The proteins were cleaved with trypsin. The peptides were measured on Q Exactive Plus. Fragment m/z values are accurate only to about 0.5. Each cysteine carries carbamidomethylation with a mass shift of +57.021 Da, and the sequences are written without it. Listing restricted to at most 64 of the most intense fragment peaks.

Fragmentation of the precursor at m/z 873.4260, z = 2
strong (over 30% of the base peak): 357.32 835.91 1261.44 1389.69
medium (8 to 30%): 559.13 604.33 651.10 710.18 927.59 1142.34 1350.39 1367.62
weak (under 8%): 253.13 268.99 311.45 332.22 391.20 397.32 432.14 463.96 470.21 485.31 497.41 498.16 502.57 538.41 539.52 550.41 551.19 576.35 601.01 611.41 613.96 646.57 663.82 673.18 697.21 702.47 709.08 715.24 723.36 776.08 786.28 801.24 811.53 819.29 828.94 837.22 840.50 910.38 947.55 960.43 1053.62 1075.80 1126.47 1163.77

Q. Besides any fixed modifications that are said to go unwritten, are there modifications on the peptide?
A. No reportable modification.

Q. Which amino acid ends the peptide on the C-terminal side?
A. It is leucine or isoleucine (L/I).

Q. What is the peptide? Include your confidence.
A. SYQPQSQQQSVQPQL 99%

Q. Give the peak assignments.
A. 357.32: y3; 485.31: y4; 576.35: a5; 604.33: b5; 819.29: b7; 910.38: y8-17; 927.59: y8; 947.55: b8; 1142.34: y10; 1261.44: b11; 1367.62: y12; 1389.69: b12